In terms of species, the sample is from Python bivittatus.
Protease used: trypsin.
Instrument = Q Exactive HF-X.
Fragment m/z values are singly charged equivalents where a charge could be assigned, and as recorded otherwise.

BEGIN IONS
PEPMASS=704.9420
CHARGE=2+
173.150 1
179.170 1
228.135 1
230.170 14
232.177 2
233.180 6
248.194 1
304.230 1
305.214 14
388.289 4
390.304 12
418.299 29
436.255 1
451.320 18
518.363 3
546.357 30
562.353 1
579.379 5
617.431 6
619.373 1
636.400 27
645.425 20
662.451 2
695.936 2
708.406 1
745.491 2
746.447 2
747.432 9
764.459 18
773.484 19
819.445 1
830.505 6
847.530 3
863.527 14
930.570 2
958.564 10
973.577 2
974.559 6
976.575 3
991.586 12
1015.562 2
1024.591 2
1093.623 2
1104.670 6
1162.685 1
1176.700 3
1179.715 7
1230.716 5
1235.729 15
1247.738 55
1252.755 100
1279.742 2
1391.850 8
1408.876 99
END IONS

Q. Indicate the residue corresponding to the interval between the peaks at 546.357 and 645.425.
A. Difference 99.068, in line with valine (V) (residue mass 99.068).

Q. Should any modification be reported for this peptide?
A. Yes, it bears a TMTpro tag on the N-terminus and a TMTpro tag on K7.

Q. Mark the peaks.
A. 451.320 -> y1, 579.379 -> y2, 636.400 -> y3, 764.459 -> y4, 863.527 -> y5, 991.586 -> y6, 418.299 -> b1, 546.357 -> b2, 645.425 -> b3, 773.484 -> b4, 830.505 -> b5, 958.564 -> b6, 562.353 -> y2-NH3, 619.373 -> y3-NH3, 746.447 -> y4-H2O, 747.432 -> y4-NH3, 974.559 -> y6-NH3, 390.304 -> a1, 518.363 -> a2, 617.431 -> a3, 745.491 -> a4, 930.570 -> a6, 695.936 -> precursor-H2O++, 1408.876 -> precursor, 305.214 -> whole tag

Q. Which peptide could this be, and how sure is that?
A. [TMTpro]-LQVQGQK[TMTpro]
Est. probability: 99%
Alternatives: none

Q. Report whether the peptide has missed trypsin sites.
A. Missed sites: 0.

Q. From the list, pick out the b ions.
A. b1, b2, b3, b4, b5 and b6.

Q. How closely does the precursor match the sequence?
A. The calculated m/z comes out at 704.9420, for an error of 0.0 ppm.